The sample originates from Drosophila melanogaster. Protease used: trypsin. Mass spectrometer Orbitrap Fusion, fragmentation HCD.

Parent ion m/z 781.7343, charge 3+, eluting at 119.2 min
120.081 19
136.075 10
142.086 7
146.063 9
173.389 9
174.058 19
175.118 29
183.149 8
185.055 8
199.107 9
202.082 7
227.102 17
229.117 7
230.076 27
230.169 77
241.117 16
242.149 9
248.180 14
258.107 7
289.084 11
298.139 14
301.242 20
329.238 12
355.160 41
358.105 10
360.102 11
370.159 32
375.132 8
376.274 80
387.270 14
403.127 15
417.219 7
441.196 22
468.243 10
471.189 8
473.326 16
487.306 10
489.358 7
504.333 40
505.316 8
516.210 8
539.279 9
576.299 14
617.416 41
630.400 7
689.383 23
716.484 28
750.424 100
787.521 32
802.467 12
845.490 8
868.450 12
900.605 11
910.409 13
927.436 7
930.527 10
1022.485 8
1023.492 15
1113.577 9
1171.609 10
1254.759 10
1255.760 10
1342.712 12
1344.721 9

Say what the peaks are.
146.06 a1
174.06 b1
230.17 whole tag
289.08 b2
355.16 int PEQ
360.10 int DED
375.13 a3
376.27 y1
403.13 b3
468.24 int PEQI
487.31 y2-NH3
504.33 y2
516.21 b4
539.28 int PEQIA
617.42 y3
716.48 y4
787.52 y5
900.61 y6
1254.76 y9
1255.76 y9 iso1

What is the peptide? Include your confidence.
(ac)-MDNIDEDLTPEQIAVLQK(tmt)
Match confidence: 99%

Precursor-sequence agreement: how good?
The theoretical value, m/z 781.7366, yields a relative error of -2.9 ppm.

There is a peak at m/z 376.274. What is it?
Assignment for m/z 376.274: y1, i.e. the last residue (K), charge 1+.

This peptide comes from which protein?
Troponin C, isoform 2 (TpnC47D, P47948), residues 1 to 18.

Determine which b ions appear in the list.
b1, b2, b3 and b4.